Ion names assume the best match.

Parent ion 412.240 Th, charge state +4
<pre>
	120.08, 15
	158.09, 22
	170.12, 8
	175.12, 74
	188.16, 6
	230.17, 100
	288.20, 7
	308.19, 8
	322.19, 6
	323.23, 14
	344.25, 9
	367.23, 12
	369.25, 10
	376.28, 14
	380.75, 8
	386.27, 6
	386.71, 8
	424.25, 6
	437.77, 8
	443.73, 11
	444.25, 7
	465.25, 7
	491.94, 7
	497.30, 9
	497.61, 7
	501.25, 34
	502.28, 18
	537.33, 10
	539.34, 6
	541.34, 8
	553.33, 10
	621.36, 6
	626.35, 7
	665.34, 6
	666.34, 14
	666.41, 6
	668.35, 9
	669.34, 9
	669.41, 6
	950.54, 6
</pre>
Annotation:
175.12,y(1)
288.20,y(2)
323.23,y(3)^2
380.75,y(4)^2
437.77,y(5)^2
386.27,b(1)
322.19,b(3)^2
386.71,b(4)^2
443.73,b(5)^2
501.25,b(6)^2
158.09,y(1)-17
497.30,b(2)-17
626.35,b(3)-17
230.17,tag ion
Top hit: [+229.1629]-RQEENDK[+229.1629]LR
Estimated probability: 99%
Close rivals: n/a
Modified residues: a TMT 6/10/11-plex tag on the N-terminus and a TMT 6/10/11-plex tag on K7
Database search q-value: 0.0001
Protein match: Spectrin alpha chain, non-erythrocytic 1 (Sptan1, P16546)
Location: 2199-2207
Precursor neutral mass: 1644.931 Da
Order not shown by the fragments: Q2-E3

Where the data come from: Species of origin: Mus musculus. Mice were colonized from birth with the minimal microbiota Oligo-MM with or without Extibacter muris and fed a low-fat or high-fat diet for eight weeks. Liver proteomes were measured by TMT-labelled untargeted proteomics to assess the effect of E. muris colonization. The sample: material: liver. Peptides were produced with trypsin as the protease. The experiment used Q Exactive HF as its mass spectrometer.